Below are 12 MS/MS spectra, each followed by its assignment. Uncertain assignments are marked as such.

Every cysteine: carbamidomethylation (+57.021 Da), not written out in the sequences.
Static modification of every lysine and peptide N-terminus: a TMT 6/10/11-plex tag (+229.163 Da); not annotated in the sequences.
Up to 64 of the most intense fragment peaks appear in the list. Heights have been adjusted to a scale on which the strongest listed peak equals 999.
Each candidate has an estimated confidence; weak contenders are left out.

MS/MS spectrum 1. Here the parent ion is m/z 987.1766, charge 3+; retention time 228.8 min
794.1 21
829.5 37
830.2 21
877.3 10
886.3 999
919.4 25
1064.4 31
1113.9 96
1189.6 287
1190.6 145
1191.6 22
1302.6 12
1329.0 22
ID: ALNDLKDQTEAIPCVVGDEEVW
Estimated probability: 90%
Runners-up: none found
Molecular formula: C124[13C]8H209N29[15N]2O43S | Bonds covered: 4 of 21 | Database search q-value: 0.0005 | Termini: one end was not made by the enzyme
Assigned peaks:
794.1,b10++
829.5,b11++
886.3,b12++
1064.4,b15++
1113.9,b16++ or b6
1189.6,y10
1190.6,y10 13C
1302.6,y11

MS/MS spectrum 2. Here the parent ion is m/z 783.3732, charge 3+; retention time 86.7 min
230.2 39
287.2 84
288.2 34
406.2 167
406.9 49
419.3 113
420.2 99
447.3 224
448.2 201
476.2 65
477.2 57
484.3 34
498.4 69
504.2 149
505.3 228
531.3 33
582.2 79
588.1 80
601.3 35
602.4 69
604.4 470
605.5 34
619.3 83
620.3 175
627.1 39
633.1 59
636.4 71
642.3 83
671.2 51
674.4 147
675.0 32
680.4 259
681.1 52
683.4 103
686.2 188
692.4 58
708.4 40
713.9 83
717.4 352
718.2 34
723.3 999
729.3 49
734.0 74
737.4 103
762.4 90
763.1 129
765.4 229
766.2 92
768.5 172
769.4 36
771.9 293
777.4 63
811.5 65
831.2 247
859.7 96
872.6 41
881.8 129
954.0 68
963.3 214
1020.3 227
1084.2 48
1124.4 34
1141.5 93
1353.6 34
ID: RPGAAEPSPDGTTGHTYNQY
Estimated probability: 99%
Runners-up: none found
Molecular formula: C98[13C]4H151N28[15N]O35 | Bonds covered: 12 of 19 | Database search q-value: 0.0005 | Termini: one end was not made by the enzyme
Assigned peaks:
406.2,b6++ or y3-H2O
498.4,b8++
604.4,b10++
633.1,b11++
642.3,b17+++
674.4,b12-H2O++ or b18-H2O+++
680.4,b18+++
683.4,b12++
717.4,b19-H2O+++ or b19-NH3+++
723.3,b19+++
734.0,b13++
762.4,b14++
811.5,b6
831.2,b15++
872.6,b16-H2O++
881.8,b16++
954.0,b17-H2O++
963.3,b17++
1020.3,b18++
1084.2,b19++
1141.5,y10
1353.6,y12

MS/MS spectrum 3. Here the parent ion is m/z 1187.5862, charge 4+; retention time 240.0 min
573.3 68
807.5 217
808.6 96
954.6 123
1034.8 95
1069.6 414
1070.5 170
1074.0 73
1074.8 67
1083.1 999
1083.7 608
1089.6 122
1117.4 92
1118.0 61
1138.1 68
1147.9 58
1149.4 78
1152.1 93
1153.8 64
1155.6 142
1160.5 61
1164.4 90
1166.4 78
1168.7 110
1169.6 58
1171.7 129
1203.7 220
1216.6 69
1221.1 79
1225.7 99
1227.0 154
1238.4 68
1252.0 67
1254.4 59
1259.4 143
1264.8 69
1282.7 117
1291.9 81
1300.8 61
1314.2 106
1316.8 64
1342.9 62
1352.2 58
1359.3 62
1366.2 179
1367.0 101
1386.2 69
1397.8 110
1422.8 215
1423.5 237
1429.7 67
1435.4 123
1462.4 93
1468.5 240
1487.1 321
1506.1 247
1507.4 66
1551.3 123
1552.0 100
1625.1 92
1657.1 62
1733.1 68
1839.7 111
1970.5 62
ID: ELGATDCINPQDYTKPIQEVLQEM(+15.99)TDGGVDFSFEVIGR via the M+1 peak
Estimated probability: 98%
Runners-up: none found
Molecular formula: C201[13C]8H327N49[15N]2O70S2 | Bonds covered: 18 of 37 | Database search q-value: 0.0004
Assigned peaks:
573.3,y5
807.5,y7
808.6,y7 13C
954.6,y8
1069.6,y9
1070.5,y9 13C
1083.1,b15++
1089.6,b8
1168.7,y10
1169.6,y10 13C
1203.7,b9
1225.7,y11
1264.8,y12-H2O
1282.7,y12
1291.9,y23++
1300.8,b10
1316.8,b19++
1366.2,b20++
1397.8,y13
1422.8,b21++
1487.1,b22++
1551.3,b23++
1625.1,b24++
1733.1,b26++
1839.7,b29++
1970.5,b31++

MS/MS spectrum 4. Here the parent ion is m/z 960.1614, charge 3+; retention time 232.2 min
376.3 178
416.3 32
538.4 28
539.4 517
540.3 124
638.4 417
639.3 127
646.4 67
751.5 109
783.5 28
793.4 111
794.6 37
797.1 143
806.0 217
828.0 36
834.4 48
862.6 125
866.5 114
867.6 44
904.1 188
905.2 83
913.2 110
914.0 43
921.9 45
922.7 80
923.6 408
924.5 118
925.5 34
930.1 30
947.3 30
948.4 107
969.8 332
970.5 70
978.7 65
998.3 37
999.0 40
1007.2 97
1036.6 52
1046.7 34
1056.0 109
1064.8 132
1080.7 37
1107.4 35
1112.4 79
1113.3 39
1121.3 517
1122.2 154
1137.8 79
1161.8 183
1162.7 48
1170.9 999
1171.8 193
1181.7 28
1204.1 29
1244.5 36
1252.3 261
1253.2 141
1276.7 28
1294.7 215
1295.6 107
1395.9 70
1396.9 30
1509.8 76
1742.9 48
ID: SVTEFN(+0.98)GDTITNTMTLGDIVYK
Estimated probability: 90%
Runners-up: none found
Molecular formula: C121[13C]8H206N26[15N]2O43S | Bonds covered: 16 of 21 | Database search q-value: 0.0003
Assigned peaks:
376.3,y1
416.3,b2
539.4,y2
540.3,y2 13C
638.4,y3
639.3,y3 13C
646.4,b4
751.5,y4
793.4,b5
797.1,b13-H2O++
806.0,b13++
862.6,b14-H2O++
866.5,y5
867.6,y5 13C
913.2,b15-H2O++
923.6,y6
924.5,y6 13C
969.8,b16-H2O++
978.7,b16++
1007.2,b17++
1036.6,y7
1064.8,b18++
1080.7,b8
1121.3,b19++
1137.8,y8
1161.8,b20-H2O++
1170.9,b20++
1252.3,b21++
1276.7,b10-H2O
1294.7,b10
1295.6,b10 13C
1395.9,b11
1396.9,b11 13C
1509.8,b12

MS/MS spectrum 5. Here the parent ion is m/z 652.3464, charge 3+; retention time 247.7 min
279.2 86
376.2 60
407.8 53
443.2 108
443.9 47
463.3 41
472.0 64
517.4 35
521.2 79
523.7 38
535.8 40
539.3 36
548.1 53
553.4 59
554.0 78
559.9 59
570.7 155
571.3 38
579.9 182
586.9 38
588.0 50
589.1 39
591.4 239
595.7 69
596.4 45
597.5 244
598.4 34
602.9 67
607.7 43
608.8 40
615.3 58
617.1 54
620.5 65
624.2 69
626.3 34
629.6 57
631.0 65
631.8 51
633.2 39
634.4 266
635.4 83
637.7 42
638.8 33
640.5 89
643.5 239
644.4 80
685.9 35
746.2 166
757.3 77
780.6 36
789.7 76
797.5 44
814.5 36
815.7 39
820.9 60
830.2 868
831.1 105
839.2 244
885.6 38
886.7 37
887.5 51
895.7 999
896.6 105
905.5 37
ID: VVDTLGAGDTFNASVIF
Estimated probability: 90%
Runners-up: none found
Molecular formula: C86[13C]4H140N19[15N]O28 | Bonds covered: 7 of 16 | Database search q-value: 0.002 | Termini: one end was not made by the enzyme
Assigned peaks:
279.2,y2
443.2,b7++
570.7,b10-H2O++
579.9,b10++
746.2,b13++
757.3,b5
797.5,y7
814.5,b6
830.2,b15-H2O++
839.2,b15++
885.6,b7
895.7,b16++

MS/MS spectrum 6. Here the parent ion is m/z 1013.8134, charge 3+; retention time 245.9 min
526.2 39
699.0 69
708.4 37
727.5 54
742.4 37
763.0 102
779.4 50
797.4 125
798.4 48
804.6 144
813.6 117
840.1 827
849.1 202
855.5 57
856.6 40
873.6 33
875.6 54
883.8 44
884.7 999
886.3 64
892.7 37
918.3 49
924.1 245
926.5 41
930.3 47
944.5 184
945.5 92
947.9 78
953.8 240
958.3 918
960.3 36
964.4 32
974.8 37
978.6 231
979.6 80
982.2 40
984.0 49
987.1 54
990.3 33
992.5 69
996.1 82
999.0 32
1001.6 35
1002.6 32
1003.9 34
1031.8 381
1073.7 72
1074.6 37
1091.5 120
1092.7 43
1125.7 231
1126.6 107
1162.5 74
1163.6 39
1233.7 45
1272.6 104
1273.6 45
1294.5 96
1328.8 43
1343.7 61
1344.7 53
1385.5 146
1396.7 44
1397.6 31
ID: ATIANM(+15.99)CPEYGATAAFFPVDDVSIAY
Estimated probability: 60%
Runners-up: none found
Assigned peaks:
763.0,b12++
804.6,b13-H2O++
813.6,b13++
840.1,b14-H2O++
849.1,b14++
884.7,b15++
958.3,b16++
978.6,y9
979.6,y9 13C
1031.8,b17++
1125.7,y10
1126.6,y10 13C
1233.7,b9
1272.6,y11
1273.6,y11 13C
1294.5,b22++
1343.7,y12
1344.7,y12 13C
1385.5,b24-H2O++
1396.7,b10
1397.6,b10 13C

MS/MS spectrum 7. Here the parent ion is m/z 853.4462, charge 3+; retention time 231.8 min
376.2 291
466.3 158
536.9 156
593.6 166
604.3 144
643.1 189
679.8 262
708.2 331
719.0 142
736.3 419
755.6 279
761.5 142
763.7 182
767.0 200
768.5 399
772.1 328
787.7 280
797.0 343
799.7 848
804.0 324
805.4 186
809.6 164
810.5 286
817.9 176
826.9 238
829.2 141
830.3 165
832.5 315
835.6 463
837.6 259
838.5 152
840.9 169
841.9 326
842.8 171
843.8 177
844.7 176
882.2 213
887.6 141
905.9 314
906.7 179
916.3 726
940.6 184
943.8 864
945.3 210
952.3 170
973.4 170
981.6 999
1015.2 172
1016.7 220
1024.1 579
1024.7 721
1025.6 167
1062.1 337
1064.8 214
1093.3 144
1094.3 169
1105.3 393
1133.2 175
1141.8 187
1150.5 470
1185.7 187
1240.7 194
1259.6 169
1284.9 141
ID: VQNTSLEAIVQNASSDNQGIQL
Estimated probability: 60%
Runners-up: none found
Assigned peaks:
799.7,b13++
943.8,b16++
1150.5,b20++
1185.7,b9
1284.9,b10

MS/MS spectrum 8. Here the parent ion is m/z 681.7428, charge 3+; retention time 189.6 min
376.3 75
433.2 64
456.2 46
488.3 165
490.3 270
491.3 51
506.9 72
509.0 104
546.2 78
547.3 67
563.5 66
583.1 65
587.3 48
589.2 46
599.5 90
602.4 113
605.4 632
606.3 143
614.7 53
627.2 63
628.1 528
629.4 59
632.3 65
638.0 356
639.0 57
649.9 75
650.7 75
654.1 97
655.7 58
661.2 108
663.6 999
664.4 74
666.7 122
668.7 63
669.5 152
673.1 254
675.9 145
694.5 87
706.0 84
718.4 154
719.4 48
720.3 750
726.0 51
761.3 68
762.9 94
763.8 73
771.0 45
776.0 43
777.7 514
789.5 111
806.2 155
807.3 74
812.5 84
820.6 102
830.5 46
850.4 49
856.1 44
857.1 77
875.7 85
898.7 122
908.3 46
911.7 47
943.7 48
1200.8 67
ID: DRLLLATIEAIN(+0.98)GGK
Estimated probability: 99%
Runners-up: none found
Molecular formula: C85[13C]8H161N21[15N]2O27 | Bonds covered: 10 of 14 | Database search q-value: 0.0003
Assigned peaks:
376.3,y1
433.2,y2
490.3,y3
491.3,y3 13C
506.9,b7++
563.5,b8++
602.4,y10++
605.4,y4
606.3,y4 13C
628.1,b9++
663.6,b10++
675.9,precursor-H2O+++
718.4,y5
719.4,y5 13C
720.3,b11++
762.9,y13-H2O++
777.7,b12++
789.5,y6
806.2,b13++
812.5,a5
911.7,b6

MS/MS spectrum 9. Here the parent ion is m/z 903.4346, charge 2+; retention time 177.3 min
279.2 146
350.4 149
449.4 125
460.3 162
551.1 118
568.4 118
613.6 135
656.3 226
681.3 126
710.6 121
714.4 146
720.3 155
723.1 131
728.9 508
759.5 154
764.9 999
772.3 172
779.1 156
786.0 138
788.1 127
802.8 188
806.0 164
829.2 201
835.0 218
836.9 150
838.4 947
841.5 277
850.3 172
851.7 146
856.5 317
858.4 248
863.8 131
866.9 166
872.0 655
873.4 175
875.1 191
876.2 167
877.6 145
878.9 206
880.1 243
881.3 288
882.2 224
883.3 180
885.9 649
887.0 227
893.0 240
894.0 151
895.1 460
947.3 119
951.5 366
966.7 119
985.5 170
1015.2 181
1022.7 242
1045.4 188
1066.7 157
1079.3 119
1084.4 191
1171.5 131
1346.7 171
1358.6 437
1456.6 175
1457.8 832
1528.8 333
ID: TEPVAEEGEDAVAM(+15.99)L
Estimated probability: 99%
Runners-up: none found
Molecular formula: C73[13C]4H125N16[15N]O30S | Bonds covered: 9 of 14 | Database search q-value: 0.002 | Termini: one end was not made by the enzyme
Assigned peaks:
279.2,y2
350.4,y3
449.4,y4
460.3,b2
656.3,b4
838.4,b6-H2O
856.5,b6
985.5,b7
1079.3,y10
1171.5,b9
1346.7,y13
1456.6,b12

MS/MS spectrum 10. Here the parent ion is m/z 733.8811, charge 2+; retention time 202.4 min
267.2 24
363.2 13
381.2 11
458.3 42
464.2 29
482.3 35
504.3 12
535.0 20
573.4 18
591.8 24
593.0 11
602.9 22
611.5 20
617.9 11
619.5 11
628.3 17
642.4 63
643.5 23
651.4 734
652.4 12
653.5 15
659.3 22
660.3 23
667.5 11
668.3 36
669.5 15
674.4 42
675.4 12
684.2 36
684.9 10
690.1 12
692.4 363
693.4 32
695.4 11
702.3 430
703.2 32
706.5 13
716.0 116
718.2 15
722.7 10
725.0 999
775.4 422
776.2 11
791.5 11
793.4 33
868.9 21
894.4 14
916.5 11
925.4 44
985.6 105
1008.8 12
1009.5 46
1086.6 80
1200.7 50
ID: DIDTTPLTNTF
Estimated probability: 99%
Runners-up: none found
Molecular formula: C62[13C]4H104N13[15N]O23 | Bonds covered: 6 of 10 | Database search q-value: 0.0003 | Termini: one end was not made by the enzyme
Assigned peaks:
267.2,y2
381.2,y3
458.3,b2
464.2,y4-H2O
482.3,y4
692.4,y6
693.4,y6 13C
725.0,precursor-H2O++
775.4,b5
793.4,y7
985.6,b7
1009.5,y9
1086.6,b8
1200.7,b9

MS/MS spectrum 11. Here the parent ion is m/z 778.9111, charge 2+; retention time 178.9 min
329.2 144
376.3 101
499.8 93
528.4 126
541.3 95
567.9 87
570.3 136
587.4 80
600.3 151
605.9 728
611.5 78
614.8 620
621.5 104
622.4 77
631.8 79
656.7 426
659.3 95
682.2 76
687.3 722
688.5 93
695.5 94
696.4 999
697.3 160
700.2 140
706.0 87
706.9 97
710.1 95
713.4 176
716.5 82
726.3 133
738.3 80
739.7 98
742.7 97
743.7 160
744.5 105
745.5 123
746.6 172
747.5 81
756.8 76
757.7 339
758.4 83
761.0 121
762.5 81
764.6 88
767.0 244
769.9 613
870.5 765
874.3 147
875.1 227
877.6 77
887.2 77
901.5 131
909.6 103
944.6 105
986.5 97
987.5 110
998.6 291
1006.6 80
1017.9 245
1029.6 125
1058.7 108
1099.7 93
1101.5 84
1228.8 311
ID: QAVQTIQTEYF
Estimated probability: 99%
Runners-up: none found
Molecular formula: C68[13C]4H110N15[15N]O22 | Bonds covered: 7 of 10 | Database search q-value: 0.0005 | Termini: one end was not made by the enzyme
Assigned peaks:
329.2,y2
528.4,b3
687.3,y5
688.5,y5 13C
757.7,b5
769.9,precursor-H2O++
870.5,b6
901.5,y7
998.6,b7
1029.6,y8
1099.7,b8
1228.8,b9

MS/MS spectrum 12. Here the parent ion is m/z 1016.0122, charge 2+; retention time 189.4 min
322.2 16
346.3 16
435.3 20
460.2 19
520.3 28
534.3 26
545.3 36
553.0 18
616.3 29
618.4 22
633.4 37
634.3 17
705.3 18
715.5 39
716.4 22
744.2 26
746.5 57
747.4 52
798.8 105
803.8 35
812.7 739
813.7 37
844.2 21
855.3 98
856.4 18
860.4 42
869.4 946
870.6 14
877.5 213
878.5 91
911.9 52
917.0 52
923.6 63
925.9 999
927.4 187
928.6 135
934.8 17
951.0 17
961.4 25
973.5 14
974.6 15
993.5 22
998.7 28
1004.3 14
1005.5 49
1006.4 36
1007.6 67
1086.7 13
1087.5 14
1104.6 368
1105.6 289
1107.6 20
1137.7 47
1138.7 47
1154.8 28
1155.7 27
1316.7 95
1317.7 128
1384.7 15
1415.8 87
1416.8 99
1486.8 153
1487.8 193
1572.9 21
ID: TESASGDQVPDVAHLLY
Estimated probability: 99%
Runners-up: none found
Molecular formula: C86[13C]4H140N21[15N]O31 | Bonds covered: 10 of 16 | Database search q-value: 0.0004 | Termini: one end was not made by the enzyme
Assigned peaks:
545.3,y4
616.3,y5
618.4,b4
715.5,y6
716.4,y6 13C
812.7,b14++
869.4,b15++
877.5,b7
878.5,b7 13C
925.9,b16++
927.4,y8
928.6,y8 13C
1005.5,b8
1006.4,b8 13C
1087.5,b9-NH3
1104.6,b9
1105.6,b9 13C
1137.7,y10-NH3
1154.8,y10
1316.7,b11
1415.8,b12
1486.8,b13

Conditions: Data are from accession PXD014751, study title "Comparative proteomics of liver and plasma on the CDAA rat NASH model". Sample: Rattus norvegicus. Conditions of this sample: strain: Han Wistar (RjHan:WI); time: 12 weeks on diet; diet: CDAA and CSAA animals mixed in one TMT plex. The proteins underwent trypsin digestion. These are CID spectra acquired on Orbitrap Fusion Lumos. Fragment m/z values are accurate only to about 0.5.